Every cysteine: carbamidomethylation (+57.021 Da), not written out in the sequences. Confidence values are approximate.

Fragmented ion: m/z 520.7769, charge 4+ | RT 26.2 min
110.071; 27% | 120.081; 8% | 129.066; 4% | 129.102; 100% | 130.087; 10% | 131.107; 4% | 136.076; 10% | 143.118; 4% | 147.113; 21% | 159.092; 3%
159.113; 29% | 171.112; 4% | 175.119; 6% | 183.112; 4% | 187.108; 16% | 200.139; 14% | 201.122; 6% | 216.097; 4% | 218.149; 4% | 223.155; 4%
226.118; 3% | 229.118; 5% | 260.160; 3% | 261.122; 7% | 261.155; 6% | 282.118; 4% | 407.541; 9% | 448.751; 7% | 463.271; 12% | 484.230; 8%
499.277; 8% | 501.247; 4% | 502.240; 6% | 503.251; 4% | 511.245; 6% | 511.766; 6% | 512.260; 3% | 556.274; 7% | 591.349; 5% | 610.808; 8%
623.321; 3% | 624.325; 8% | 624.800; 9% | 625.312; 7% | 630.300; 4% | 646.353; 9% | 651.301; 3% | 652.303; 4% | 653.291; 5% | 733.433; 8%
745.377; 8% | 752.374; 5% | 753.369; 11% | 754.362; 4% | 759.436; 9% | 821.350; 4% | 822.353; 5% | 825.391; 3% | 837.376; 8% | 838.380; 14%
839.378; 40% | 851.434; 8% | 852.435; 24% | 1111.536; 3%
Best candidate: HIYREHFQHVAAPYIAK, 90%
Mods: none; Elemental formula: C98H142N28O23; Monoisotopic mass: 2079.0803 Da; Error: -0.8 ppm; Intensity explained: 40%; Backbone bonds with an ion: 6 of 16; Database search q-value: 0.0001; Stretches of unproven order: H1-Q8, P13-I15
What each peak is:
* 110.071 = Imm-H
* 120.081 = Imm-F
* 129.102 = y1-H2O
* 130.087 = y1-NH3
* 136.076 = Imm-Y
* 147.113 = y1
* 200.139 = y2-H2O
* 201.122 = y2-NH3
* 218.149 = y2
* 223.155 = a2
* 512.260 = internal FQHV
* 556.274 = b8++
* 591.349 = y5
* 624.800 = b9++
* 733.433 = y7
* 745.377 = b12++
* 1111.536 = b8

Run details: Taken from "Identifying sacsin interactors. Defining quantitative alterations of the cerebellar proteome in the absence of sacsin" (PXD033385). Species in the dataset: Homo sapiens and Mus musculus. Sample conditions: strain: C57BL/6; material: cerebellum; genotype: wild type; extract: whole tissue lysate (8 M urea); method: Orbitrap Exploris 480. Protease used: trypsin. Fragmentation method: HCD.